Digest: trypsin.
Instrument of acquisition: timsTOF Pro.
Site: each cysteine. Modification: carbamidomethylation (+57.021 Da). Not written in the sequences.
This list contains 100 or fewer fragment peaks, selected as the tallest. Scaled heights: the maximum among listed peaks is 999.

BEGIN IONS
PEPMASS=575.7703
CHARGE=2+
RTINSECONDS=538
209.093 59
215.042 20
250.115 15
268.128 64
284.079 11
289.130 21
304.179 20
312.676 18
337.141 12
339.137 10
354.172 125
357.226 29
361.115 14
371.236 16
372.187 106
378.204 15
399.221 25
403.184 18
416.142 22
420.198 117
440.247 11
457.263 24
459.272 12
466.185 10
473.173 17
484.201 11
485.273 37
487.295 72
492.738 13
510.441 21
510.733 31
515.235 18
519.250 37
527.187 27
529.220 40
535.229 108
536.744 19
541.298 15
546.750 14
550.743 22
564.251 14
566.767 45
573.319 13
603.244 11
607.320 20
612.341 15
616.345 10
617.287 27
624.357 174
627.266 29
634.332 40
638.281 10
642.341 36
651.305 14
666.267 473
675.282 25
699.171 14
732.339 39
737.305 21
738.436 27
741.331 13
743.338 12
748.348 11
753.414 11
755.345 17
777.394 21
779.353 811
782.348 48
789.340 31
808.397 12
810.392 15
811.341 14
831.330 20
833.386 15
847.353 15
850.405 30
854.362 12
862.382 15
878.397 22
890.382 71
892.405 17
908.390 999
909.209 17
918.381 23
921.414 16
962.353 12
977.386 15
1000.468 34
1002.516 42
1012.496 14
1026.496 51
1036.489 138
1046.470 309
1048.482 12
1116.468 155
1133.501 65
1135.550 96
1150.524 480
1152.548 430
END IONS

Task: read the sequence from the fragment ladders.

Converting the precursor at m/z 575.7703 (2+) to neutral mass gives 1149.526 Da.

With water plus a proton (19.018) as the starting point, the y ladder from the C-terminus reads:
y ion 420.198: +401.180 = a gap of unknown composition
y ion 535.229: +115.031 = D
y ion 666.267: +131.038 = M
y ion 779.353: +113.086 = L/I
y ion 908.390: +129.037 = E
y ion 1036.489: +128.099 = K
Delta mass, final y ion to intact peptide (MH+): 114.04 = N

Stepping through the b ions from the N-terminus, beginning from a proton (1.007):
b ion 372.187: +371.180 = a gap of unknown composition
b ion 485.273: +113.086 = L/I

These singly charged ions give only part of the sequence: NKELMD[401.180]. I and L are not distinguished.

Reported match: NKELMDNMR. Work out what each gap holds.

401.180: NMR, 401.185 by calculation
The whole peptide comes to 1149.527 Da, against 1149.526 measured.

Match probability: 0.99
Annotated peaks: 289.130 = y2-17; 354.172 = b3-18; 361.115 = int. MDN; 372.187 = b3; 420.198 = y3; 485.273 = b4; 535.229 = y4; 566.767 = precursor-18^2; 666.267 = y5; 779.353 = y6; 890.382 = y7-18; 908.390 = y7; 1036.489 = y8; 1150.524 = precursor